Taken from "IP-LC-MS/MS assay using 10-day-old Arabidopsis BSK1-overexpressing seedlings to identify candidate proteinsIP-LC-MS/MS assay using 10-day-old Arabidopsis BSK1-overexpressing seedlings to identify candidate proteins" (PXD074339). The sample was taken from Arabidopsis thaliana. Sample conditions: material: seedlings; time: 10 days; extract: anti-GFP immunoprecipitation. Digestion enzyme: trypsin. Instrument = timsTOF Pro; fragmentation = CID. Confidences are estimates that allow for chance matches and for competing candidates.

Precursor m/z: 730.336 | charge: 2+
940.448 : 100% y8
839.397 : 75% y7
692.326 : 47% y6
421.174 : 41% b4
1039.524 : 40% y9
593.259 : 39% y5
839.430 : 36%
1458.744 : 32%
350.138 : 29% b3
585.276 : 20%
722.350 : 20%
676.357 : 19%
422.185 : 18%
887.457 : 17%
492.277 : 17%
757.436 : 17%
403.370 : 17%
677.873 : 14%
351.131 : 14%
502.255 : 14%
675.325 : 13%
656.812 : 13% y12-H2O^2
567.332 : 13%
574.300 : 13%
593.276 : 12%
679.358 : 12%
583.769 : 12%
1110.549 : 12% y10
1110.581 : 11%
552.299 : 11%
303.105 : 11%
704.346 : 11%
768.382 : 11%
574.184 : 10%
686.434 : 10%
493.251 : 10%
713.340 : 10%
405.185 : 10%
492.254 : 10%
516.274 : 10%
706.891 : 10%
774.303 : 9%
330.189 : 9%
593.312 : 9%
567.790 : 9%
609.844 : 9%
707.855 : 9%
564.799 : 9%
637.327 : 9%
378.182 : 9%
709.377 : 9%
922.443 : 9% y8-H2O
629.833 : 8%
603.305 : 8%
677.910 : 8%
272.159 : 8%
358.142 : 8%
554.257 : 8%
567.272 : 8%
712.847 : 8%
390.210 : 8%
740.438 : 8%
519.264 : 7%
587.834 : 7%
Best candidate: EGYAVTFVTDSDR
Estimated confidence: 0.99
Other possibilities: none
Mods: none; Formula: C63H94N16O24; Intensity explained: 39%; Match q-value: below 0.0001; Measured neutral mass: 1458.657 Da; Order not fixed by the main ion series: E1-Y3, T9-R13